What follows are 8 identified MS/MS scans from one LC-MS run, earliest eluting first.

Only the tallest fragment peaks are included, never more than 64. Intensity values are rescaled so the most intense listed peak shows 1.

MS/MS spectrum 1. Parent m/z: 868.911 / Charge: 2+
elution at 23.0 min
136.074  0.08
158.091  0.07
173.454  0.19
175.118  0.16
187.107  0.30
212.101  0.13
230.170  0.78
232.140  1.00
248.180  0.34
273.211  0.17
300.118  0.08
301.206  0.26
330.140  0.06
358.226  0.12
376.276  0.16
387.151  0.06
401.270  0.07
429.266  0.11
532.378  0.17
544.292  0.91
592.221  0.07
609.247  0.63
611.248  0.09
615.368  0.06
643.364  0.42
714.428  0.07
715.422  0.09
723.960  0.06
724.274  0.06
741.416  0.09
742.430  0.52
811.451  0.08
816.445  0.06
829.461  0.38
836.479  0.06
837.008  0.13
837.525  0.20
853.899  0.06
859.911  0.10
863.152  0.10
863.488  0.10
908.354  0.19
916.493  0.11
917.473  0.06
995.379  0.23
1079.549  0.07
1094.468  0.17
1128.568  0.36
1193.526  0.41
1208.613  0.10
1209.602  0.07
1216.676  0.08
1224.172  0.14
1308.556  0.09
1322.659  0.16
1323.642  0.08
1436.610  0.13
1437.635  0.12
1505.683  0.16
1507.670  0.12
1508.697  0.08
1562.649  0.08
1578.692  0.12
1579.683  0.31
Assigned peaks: [(175.118, "y1+ +R"), (232.140, "y2+ +G"), (609.247, "y5+ +MMD"), (724.274, "y6+ +D"), (908.354, "y8+ +PS"), (995.379, "y9+ +S"), (1094.468, "y10+ +V"), (1193.526, "y11+ +V"), (1308.556, "y12+ +D"), (1436.610, "y14+ +GA"), (301.206, "b1+ +[+229.1629]-A"), (358.226, "b2+ +G"), (429.266, "b3+ +A"), (544.292, "b4+ +D"), (643.364, "b5+ +V"), (742.430, "b6+ +V"), (829.461, "b7+ +S"), (1128.568, "b10+ +PSD"), (1505.683, "b13+ +MMD"), (158.091, "y1-NH3+"), (330.140, "y3-NH3+"), (592.221, "y5-NH3+"), (811.451, "b7-H2O+"), (273.211, "a1+"), (401.270, "a3+"), (615.368, "a5+"), (859.911, "precursor-H2O++"), (187.107, "VS internal"), (300.118, "PSD internal"), (387.151, "SPSD internal"), (230.170, "intact tag")]
Peptide: [+229.1629]-AGADVVSPSDMMDGR
Posterior probability: 99%
PTMs: a TMT 6/10/11-plex tag on the N-terminus; Backbone bonds with an ion: 11 of 14; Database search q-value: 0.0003

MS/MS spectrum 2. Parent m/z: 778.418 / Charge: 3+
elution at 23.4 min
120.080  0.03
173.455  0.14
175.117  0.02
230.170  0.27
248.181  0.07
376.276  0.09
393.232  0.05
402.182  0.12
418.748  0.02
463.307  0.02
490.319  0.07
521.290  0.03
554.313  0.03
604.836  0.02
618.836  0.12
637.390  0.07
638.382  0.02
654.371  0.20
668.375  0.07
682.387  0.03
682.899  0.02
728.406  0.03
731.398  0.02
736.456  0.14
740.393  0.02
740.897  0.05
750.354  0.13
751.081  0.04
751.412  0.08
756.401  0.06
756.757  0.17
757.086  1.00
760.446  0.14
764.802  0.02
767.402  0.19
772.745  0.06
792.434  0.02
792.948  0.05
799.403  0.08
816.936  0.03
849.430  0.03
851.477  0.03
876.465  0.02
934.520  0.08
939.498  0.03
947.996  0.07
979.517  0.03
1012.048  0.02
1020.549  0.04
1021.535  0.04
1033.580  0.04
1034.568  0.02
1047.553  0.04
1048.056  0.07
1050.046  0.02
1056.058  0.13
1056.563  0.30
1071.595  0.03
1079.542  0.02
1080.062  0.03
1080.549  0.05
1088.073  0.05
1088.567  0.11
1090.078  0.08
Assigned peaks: [(376.276, "y1+ +K[+229.1629]"), (490.319, "y2+ +N"), (637.390, "y3+ +F"), (736.456, "y4+ +V"), (851.477, "y5+ +D"), (792.434, "y9++"), (393.232, "b1+ +[+229.1629]-Y"), (521.290, "b2+ +Q"), (750.354, "b4+ +ND"), (554.313, "b5++ +K[+229.1629]"), (618.836, "b6++ +E"), (668.375, "b7++ +V"), (799.403, "b9++ +M[+15.9949]D"), (934.520, "y6-CH4SO+"), (1080.549, "y7-NH3+"), (760.446, "y9-CH4SO++"), (757.086, "precursor-CH4SO+++"), (772.745, "precursor-NH3+++"), (120.080, "F immonium"), (230.170, "intact tag")]
Peptide: [+229.1629]-YQNDK[+229.1629]EVM[+15.9949]DVFNK[+229.1629]
Posterior probability: 99%
PTMs: a TMT 6/10/11-plex tag on the N-terminus, a TMT 6/10/11-plex tag on K5, oxidation on M8 and a TMT 6/10/11-plex tag on K13; Backbone bonds with an ion: 11 of 12; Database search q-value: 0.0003

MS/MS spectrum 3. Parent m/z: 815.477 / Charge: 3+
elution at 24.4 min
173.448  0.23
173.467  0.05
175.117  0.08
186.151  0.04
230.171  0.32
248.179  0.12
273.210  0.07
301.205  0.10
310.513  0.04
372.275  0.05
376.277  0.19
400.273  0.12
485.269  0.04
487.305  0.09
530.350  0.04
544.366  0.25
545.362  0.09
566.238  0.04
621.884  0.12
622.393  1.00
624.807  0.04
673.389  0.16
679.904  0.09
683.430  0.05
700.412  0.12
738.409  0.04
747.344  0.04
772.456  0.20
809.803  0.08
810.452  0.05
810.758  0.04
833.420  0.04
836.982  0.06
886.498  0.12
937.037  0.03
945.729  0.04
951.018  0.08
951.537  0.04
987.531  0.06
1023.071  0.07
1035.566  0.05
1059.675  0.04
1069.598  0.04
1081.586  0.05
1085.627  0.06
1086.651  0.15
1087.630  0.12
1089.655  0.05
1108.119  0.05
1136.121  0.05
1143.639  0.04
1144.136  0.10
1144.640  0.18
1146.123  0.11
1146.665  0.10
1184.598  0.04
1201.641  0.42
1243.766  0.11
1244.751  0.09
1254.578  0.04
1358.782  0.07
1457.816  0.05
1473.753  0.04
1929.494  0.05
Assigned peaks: [(376.277, "y1+ +K[+229.1629]"), (544.366, "y3+ +PA"), (1059.675, "y6+ +TGK[+229.1629]"), (530.350, "y6++"), (1243.766, "y8+ +PS"), (622.393, "y8++"), (1358.782, "y9+ +D"), (679.904, "y9++"), (836.982, "y12++ +NTV"), (1023.071, "y15++ +SWV"), (301.205, "b1+ +[+229.1629]-A"), (400.273, "b2+ +V"), (487.305, "b3+ +S"), (673.389, "b4+ +W"), (772.456, "b5+ +V"), (886.498, "b6+ +N"), (987.531, "b7+ +T"), (1201.641, "b9+ +VD"), (951.018, "b14++"), (1069.598, "b8-NH3+"), (1184.598, "b9-NH3+"), (273.210, "a1+"), (372.275, "a2+"), (809.803, "precursor-NH3+++"), (700.412, "PSTGK[+229.1629] internal"), (230.171, "intact tag")]
Peptide: [+229.1629]-AVSWVNTVDPSTGK[+229.1629]PAK[+229.1629]
Posterior probability: 99%
PTMs: a TMT 6/10/11-plex tag on the N-terminus, a TMT 6/10/11-plex tag on K14 and a TMT 6/10/11-plex tag on K17; Backbone bonds with an ion: 12 of 16; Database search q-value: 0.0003

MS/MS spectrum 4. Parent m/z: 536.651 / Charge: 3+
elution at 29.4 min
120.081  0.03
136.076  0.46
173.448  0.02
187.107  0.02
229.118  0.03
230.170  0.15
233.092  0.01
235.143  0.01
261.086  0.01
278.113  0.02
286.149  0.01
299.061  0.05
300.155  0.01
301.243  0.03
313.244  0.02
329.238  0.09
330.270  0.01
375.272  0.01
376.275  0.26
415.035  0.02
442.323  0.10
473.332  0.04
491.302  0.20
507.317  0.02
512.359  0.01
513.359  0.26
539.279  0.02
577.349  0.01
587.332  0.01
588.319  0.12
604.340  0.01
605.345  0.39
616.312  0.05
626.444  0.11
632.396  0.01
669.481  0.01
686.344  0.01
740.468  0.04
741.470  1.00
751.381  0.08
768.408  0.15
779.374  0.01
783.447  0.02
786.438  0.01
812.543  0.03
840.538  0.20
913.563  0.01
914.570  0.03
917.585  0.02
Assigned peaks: [(376.275, "y1+ +K[+229.1629]"), (491.302, "y2+ +D"), (605.345, "y3+ +N"), (768.408, "y4+ +Y"), (329.238, "b1+ +[+229.1629]-V"), (442.323, "b2+ +L"), (513.359, "b3+ +A"), (626.444, "b4+ +L"), (741.470, "b5+ +D"), (840.538, "b6+ +V"), (587.332, "y3-H2O+"), (588.319, "y3-NH3+"), (751.381, "y4-NH3+"), (301.243, "a1+"), (812.543, "a6+"), (229.118, "LD internal"), (278.113, "YN internal"), (300.155, "ALD internal"), (136.076, "Y immonium"), (230.170, "intact tag")]
Peptide: [+229.1629]-VLALDVYNDK[+229.1629]
Posterior probability: 99%
PTMs: a TMT 6/10/11-plex tag on the N-terminus and a TMT 6/10/11-plex tag on K10; Backbone bonds with an ion: 9 of 9; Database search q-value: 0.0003

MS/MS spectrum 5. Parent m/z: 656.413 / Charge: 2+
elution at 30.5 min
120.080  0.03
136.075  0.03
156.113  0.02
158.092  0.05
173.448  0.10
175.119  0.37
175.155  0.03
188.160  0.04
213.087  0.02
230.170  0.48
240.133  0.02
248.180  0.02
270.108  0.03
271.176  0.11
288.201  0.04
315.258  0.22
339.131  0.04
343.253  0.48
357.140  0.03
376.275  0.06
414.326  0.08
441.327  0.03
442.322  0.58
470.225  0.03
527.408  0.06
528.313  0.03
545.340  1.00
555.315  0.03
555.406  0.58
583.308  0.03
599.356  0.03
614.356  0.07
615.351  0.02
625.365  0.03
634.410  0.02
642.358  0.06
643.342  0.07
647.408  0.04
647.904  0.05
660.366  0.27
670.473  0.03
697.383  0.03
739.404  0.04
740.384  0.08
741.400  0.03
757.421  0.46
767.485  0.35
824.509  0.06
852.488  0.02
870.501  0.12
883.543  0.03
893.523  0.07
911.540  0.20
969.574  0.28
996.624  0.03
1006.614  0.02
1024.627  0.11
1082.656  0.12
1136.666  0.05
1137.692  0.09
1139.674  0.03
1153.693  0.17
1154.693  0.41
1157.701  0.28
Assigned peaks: [(175.119, "y1+ +R"), (288.201, "y2+ +L"), (545.340, "y5+ +GSI"), (660.366, "y6+ +D"), (757.421, "y7+ +P"), (870.501, "y8+ +L"), (969.574, "y9+ +V"), (343.253, "b1+ +[+229.1629]-L"), (442.322, "b2+ +V"), (555.406, "b3+ +L"), (767.485, "b5+ +PD"), (824.509, "b6+ +G"), (911.540, "b7+ +S"), (1024.627, "b8+ +I"), (158.092, "y1-NH3+"), (271.176, "y2-NH3+"), (528.313, "y5-NH3+"), (642.358, "y6-H2O+"), (643.342, "y6-NH3+"), (739.404, "y7-H2O+"), (852.488, "y8-H2O+"), (893.523, "b7-H2O+"), (1006.614, "b8-H2O+"), (315.258, "a1+"), (414.326, "a2+"), (527.408, "a3+"), (883.543, "a7+"), (996.624, "a8+"), (647.408, "precursor-H2O++"), (647.904, "precursor-NH3++"), (213.087, "PD internal"), (270.108, "PDG internal"), (357.140, "PDGS internal"), (470.225, "PDGSI internal"), (583.308, "PDGSIL internal"), (230.170, "intact tag")]
Peptide: [+229.1629]-LVLPDGSILR
Posterior probability: 99%
PTMs: a TMT 6/10/11-plex tag on the N-terminus; Backbone bonds with an ion: 9 of 9; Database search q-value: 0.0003

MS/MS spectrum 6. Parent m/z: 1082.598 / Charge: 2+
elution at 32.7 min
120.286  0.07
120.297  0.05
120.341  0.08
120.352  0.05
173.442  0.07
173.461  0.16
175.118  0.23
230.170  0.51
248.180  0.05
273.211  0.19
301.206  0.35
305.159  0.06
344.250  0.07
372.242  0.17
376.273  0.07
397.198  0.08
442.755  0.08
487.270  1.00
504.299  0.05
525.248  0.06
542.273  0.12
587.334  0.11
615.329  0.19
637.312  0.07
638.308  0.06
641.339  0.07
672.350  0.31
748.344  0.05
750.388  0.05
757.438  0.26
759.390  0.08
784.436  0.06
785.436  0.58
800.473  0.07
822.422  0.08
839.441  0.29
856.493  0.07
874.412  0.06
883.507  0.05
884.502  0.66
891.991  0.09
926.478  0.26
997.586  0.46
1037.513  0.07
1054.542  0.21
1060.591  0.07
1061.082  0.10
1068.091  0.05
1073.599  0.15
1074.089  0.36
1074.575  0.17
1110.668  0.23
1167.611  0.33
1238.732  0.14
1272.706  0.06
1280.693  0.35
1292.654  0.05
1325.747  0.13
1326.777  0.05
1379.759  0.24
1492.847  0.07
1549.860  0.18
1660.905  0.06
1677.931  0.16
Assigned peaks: [(175.118, "y1+ +R"), (542.273, "y4+ +GYF"), (641.339, "y5+ +V"), (839.441, "y7+ +PT"), (926.478, "y8+ +S"), (1054.542, "y9+ +Q"), (1167.611, "y10+ +L"), (1280.693, "y11+ +I"), (1379.759, "y12+ +V"), (1492.847, "y13+ +L"), (1549.860, "y14+ +G"), (1677.931, "y15+ +Q"), (301.206, "b1+ +[+229.1629]-A"), (372.242, "b2+ +A"), (487.270, "b3+ +D"), (615.329, "b4+ +Q"), (672.350, "b5+ +G"), (785.436, "b6+ +L"), (884.502, "b7+ +V"), (997.586, "b8+ +I"), (1110.668, "b9+ +L"), (1238.732, "b10+ +Q"), (1325.747, "b11+ +S"), (305.159, "y2-NH3+"), (525.248, "y4-NH3+"), (822.422, "y7-NH3+"), (1037.513, "y9-NH3+"), (1660.905, "y15-NH3+"), (273.211, "a1+"), (344.250, "a2+"), (587.334, "a4+"), (757.438, "a6+"), (1073.599, "precursor-H2O++"), (1074.089, "precursor-NH3++"), (230.170, "intact tag")]
Peptide: [+229.1629]-AADQGLVILQSPTVGYFR
Posterior probability: 99%
PTMs: a TMT 6/10/11-plex tag on the N-terminus; Backbone bonds with an ion: 14 of 17; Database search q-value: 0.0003

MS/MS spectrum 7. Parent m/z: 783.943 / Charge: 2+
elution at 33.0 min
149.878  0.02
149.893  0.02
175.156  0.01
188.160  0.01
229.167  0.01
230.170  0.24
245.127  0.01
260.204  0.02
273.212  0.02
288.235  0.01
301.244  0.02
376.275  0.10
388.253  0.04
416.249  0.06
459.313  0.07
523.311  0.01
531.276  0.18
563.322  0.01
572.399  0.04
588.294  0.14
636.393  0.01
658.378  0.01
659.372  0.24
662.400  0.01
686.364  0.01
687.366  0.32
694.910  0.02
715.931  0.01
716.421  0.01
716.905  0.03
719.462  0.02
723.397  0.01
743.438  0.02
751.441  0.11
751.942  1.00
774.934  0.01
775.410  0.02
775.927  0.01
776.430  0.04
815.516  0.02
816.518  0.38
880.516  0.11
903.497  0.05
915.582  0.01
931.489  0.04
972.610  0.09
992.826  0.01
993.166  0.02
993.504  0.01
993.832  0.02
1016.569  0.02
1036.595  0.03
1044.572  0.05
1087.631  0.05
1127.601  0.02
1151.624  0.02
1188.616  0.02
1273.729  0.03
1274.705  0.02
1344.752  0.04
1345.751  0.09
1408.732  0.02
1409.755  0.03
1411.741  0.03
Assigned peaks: [(376.275, "y1+ +K[+229.1629]"), (523.311, "y2+ +M[+15.9949]"), (636.393, "y3+ +L"), (880.516, "y5+ +PF"), (1036.595, "y7+ +GV"), (1151.624, "y8+ +D"), (416.249, "b1+ +[+229.1629]-W"), (531.276, "b2+ +D"), (588.294, "b3+ +G"), (687.366, "b4+ +V"), (931.489, "b6+ +PF"), (1044.572, "b7+ +L"), (459.313, "y2-CH4SO+"), (572.399, "y3-CH4SO+"), (719.462, "y4-CH4SO+"), (816.518, "y5-CH4SO+"), (915.582, "y6-CH4SO+"), (972.610, "y7-CH4SO+"), (1087.631, "y8-CH4SO+"), (1127.601, "b8-CH4SO+"), (388.253, "a1+"), (659.372, "a4+"), (903.497, "a6+"), (1016.569, "a7+"), (751.942, "precursor-CH4SO++"), (774.934, "precursor-H2O++"), (230.170, "intact tag")]
Peptide: [+229.1629]-WDGVPFLM[+15.9949]K[+229.1629]
Posterior probability: 99%
PTMs: a TMT 6/10/11-plex tag on the N-terminus, oxidation on M8 and a TMT 6/10/11-plex tag on K9; Backbone bonds with an ion: 7 of 8; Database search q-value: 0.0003

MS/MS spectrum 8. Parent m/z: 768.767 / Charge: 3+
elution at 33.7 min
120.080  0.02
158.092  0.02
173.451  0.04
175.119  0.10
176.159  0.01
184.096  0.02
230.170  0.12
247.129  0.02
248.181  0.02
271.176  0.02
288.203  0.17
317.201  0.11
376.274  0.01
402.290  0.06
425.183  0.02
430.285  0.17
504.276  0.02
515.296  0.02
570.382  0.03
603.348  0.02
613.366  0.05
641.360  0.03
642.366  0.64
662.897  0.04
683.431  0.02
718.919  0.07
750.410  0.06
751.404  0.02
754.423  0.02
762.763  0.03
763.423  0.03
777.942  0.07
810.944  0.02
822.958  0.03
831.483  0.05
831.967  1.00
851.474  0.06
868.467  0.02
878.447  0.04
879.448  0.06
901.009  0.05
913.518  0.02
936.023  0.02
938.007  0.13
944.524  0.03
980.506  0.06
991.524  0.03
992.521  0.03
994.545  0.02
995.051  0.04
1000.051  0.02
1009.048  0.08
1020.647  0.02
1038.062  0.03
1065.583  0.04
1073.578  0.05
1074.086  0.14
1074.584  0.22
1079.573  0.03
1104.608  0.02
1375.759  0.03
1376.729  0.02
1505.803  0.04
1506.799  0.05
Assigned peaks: [(175.119, "y1+ +R"), (288.203, "y2+ +L"), (504.276, "y4+ +SE"), (603.348, "y5+ +V"), (750.410, "y6+ +F"), (879.448, "y7+ +E"), (980.506, "y8+ +T"), (1079.573, "y9+ +V"), (718.919, "y10++ +K[+229.1629]"), (831.967, "y12++ +PE"), (938.007, "y14++ +PD"), (994.545, "y15++ +L"), (317.201, "b1+ +[+229.1629]-S"), (430.285, "b2+ +L"), (642.366, "b4+ +PD"), (868.467, "b6+ +PE"), (613.366, "b7++ +K[+229.1629]"), (662.897, "b8++ +V"), (777.942, "b10++ +TE"), (851.474, "b11++ +F"), (901.009, "b12++ +V"), (944.524, "b13++ +S"), (1009.048, "b14++ +E"), (1065.583, "b15++ +L"), (158.092, "y1-NH3+"), (271.176, "y2-NH3+"), (822.958, "y12-H2O++"), (936.023, "b13-NH3++"), (1000.051, "b14-H2O++"), (402.290, "a2+"), (762.763, "precursor-H2O+++"), (683.431, "PEK[+229.1629]V internal"), (913.518, "PEK[+229.1629]VTE internal"), (120.080, "F immonium"), (230.170, "intact tag"), (995.051, "y15++ 13C")]
Peptide: [+229.1629]-SLPDPEK[+229.1629]VTEFVSELR
Posterior probability: 99%
PTMs: a TMT 6/10/11-plex tag on the N-terminus and a TMT 6/10/11-plex tag on K7; Backbone bonds with an ion: 13 of 15; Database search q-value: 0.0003

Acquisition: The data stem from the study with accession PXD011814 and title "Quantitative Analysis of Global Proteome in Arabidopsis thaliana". The specimen is from Arabidopsis thaliana. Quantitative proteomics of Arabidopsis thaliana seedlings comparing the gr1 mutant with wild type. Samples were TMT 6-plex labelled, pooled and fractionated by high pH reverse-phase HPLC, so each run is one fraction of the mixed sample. Conditions of this sample: material: seedling. Protein cleavage by trypsin. The measurements used Q Exactive as the mass spectrometer and HCD for fragmentation.